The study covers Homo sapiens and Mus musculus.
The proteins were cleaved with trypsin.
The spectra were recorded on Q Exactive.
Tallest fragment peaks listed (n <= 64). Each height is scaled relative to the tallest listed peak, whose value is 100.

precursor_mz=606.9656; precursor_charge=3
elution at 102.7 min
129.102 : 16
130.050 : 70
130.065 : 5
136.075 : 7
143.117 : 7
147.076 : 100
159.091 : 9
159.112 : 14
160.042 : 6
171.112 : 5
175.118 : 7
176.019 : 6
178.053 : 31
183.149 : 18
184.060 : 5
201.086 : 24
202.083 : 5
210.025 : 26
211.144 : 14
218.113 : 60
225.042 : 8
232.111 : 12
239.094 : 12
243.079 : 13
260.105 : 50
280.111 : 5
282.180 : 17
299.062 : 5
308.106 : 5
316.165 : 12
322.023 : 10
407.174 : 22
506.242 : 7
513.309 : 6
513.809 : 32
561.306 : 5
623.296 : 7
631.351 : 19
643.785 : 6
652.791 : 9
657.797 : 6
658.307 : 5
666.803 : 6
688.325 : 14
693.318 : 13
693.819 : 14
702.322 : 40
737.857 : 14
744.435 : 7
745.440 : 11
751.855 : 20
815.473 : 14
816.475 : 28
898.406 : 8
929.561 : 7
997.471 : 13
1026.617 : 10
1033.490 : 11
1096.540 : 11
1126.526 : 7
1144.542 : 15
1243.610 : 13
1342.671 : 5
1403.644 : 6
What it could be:
* VC(cam)FVKFHDPDSAVVAQ: 0.99
Elemental formula: C82H123N21O24S
Theoretical neutral mass: 1817.8771 Da
Intensity explained: 48%
Backbone bonds with an ion: 9 of 15
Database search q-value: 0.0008
Neutral mass: 1817.875 Da
Specificity: one end was not made by the enzyme
Identified fragments:
| m/z | ion |
|---|---|
| 147.076 | y1 |
| 130.050 | y1-NH3 |
| 218.113 | y2 |
| 260.105 | b2 |
| 702.322 | b12^2+ |
| 201.086 | y2-NH3 |
| 407.174 | b3 |
| 751.855 | b13^2+ |
| 693.819 | b12-H2O^2+ isotope |
| 693.318 | b12-H2O^2+ |
| 232.111 | a2 |
| 1033.490 | b8 |
| 506.242 | b4 |
| 143.117 | internal AV-CO |
| 666.803 | b11^2+ |
| 657.797 | b11-H2O^2+ |
| 1403.644 | b12 |
| 171.112 | internal AV |
| 308.106 | internal C(cam)F |
| 280.111 | internal C(cam)F-CO |